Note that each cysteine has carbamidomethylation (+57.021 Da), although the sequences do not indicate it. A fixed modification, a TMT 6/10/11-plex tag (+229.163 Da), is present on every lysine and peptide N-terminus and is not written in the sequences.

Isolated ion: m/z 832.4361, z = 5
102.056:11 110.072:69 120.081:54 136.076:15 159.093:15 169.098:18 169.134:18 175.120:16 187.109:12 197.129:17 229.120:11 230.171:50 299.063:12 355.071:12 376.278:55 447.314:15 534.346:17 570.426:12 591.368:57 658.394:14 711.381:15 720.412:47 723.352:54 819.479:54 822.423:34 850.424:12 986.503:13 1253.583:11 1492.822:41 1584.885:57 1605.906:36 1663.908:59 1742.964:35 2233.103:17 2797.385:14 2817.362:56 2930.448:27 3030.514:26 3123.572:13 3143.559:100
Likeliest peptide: GFSSDVSTEGGPVHLSLAFNPSHLEIVNPVVEGSAK with a sodium ion in place of a proton (+21.982 Da); the site is not settled
Est. probability: 40%
Neutral mass: 4157.144 Da
Annotated peaks: 102.06 = imm. E | 110.07 = imm. H | 120.08 = imm. F | 169.10 = VS-H2O internal | 169.13 = PV-CO internal | 187.11 = VS internal | 197.13 = PV internal | 229.12 = VE internal | 230.17 = cleaved tag | 376.28 = y1 | 447.31 = y2 | 534.35 = y3 | 591.37 = y4 | 720.41 = y5 | 723.35 = b5 | 819.48 = y6 | 822.42 = b6 | 850.42 = b15++ | 1253.58 = b11 | 1492.82 = y12 | 1605.91 = y13 | 1742.96 = y14 | 2817.36 = b25 | 2930.45 = b26 | 3143.56 = b28

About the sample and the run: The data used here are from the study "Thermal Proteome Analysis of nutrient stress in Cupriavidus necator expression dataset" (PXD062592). Organism(s): Cupriavidus necator H16. The protease here was trypsin. Instrument: Q Exactive. Charge deconvolution was applied to those fragments whose charge was readable.